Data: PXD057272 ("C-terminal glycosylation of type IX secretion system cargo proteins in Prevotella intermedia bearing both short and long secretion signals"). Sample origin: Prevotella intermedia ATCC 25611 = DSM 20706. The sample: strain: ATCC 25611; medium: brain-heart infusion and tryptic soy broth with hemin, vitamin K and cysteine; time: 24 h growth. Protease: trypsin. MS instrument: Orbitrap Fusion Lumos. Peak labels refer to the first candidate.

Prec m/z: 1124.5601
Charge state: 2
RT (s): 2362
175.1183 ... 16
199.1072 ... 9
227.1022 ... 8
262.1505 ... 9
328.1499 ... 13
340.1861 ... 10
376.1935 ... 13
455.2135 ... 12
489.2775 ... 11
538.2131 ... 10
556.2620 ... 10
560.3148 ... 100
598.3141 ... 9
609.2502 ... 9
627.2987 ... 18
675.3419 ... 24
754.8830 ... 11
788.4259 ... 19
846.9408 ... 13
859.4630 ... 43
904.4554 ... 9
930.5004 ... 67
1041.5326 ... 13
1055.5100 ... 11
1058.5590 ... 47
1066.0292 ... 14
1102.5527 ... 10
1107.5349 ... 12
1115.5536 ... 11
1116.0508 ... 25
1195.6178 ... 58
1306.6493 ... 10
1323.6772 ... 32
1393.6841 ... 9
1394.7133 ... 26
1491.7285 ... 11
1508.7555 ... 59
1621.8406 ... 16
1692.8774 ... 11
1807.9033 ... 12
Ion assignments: nothing assigned
First choice: none found
Measured neutral mass: 2247.106 Da